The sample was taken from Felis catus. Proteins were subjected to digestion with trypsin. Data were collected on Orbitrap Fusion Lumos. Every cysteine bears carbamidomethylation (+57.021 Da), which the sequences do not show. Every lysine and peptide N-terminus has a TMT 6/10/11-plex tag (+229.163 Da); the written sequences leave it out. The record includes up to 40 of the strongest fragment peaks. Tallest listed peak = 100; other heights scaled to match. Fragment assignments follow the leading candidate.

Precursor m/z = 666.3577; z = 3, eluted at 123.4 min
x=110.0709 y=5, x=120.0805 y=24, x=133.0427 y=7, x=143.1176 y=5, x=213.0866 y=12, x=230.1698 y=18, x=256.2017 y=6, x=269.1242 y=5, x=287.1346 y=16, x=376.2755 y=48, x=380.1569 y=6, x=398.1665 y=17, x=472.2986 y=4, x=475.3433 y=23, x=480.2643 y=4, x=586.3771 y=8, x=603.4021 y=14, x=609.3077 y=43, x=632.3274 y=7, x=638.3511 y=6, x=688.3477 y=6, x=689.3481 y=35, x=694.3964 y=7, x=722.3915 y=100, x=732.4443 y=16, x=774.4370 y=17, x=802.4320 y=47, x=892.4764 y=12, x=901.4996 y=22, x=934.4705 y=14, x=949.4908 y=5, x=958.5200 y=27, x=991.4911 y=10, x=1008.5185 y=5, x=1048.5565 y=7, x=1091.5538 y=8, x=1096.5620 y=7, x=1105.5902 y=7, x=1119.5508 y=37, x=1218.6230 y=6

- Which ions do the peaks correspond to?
  imm F = 120.08; imm C(cam) = 133.04; tag ion = 230.17; y1 = 376.28; b2 = 472.30; y2 = 475.34; y3-NH3 = 586.38; y3 = 603.40; b3 = 632.33; b4 = 689.35; y4 = 732.44; a5 = 774.44; b5 = 802.43; y5 = 892.48; b6 = 901.50; b7 = 958.52; y7 = 1096.56; b8 = 1105.59

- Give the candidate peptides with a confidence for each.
    EICGLVGFCEQVK (confidence 0.99)

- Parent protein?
  Prosaposin (PSAP, A0ABI7YHN0), residues 310 to 322.

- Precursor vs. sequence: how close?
  Error -0.7 ppm vs. calculated m/z 666.3582.

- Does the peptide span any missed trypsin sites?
  None.

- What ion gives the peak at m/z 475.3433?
  mz=475.3433; ion=y2; description=the last 2 residues (VK), charge 1+